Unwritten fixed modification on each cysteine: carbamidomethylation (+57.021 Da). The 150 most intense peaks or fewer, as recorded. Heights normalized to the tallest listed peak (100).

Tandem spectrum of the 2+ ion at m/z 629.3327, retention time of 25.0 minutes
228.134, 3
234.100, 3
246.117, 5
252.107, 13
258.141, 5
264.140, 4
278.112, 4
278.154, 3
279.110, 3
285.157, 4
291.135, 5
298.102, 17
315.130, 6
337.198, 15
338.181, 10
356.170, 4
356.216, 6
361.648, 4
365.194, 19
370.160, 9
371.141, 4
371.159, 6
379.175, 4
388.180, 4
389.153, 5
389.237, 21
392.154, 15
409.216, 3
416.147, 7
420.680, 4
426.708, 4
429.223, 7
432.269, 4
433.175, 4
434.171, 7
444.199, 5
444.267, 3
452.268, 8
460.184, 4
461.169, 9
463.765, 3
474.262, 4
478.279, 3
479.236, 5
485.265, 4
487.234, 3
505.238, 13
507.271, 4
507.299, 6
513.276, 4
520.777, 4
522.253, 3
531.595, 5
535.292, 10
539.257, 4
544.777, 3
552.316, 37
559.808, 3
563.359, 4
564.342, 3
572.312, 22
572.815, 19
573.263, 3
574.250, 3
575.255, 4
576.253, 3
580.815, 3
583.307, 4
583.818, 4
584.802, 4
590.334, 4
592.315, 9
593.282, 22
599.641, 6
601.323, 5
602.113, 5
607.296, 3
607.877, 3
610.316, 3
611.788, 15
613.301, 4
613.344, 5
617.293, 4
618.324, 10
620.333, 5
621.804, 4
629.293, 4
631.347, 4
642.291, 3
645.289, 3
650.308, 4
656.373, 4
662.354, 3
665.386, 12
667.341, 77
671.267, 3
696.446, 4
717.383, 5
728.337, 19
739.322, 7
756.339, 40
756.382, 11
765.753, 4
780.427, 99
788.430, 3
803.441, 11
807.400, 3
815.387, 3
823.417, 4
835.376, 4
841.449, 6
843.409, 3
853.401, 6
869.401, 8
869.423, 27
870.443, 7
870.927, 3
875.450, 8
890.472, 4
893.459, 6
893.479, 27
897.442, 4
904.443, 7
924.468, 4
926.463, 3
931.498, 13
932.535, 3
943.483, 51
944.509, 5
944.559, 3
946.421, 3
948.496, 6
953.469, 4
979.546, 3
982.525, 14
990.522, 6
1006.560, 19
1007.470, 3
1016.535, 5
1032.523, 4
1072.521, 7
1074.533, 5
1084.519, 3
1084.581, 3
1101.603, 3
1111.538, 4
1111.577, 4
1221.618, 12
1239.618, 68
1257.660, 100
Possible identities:
* GGHINNYLLEK (99%)
Monoisotopic mass: 1256.6513 Da
Explained intensity: 33%
Backbone bonds with an ion: 9 of 10
Source protein: Unconventional myosin-Id (Myo1d, Q5SYD0)
Species: Mus musculus
Peptide ends: one end was not made by the enzyme
Residues whose order the peaks leave open: none
Peaks accounted for:
389.237 y3
665.386 y5
893.479 y7
1006.560 y8
572.312 y9 2+
252.107 b3
365.194 b4
479.236 b5
593.282 b6
756.339 b7
869.423 b8
982.525 b9
1111.538 b10
258.141 y2-H2O
875.450 y7-H2O
592.315 y10-NH3 2+
234.100 b3-H2O
739.322 b7-NH3
370.160 b7-NH3 2+
426.708 b8-NH3 2+
337.198 a4
620.333 prec-H2O 2+
1257.660 prec
356.216 internal LLE
392.154 internal NNY
505.238 internal INNY
572.815 y9 2+ iso1

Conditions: Sampled organism(s): Mus musculus. Recorded for this sample: material: bone marrow myeloma cells; treatment: immunoprecipitation with anti-YBX1 antibody; extract: YBX1 immunoprecipitate, in-gel trypsin digest. Peptides were generated by digestion with trypsin. The mass spectrometer used was Q Exactive HF, with CID as the fragmentation method.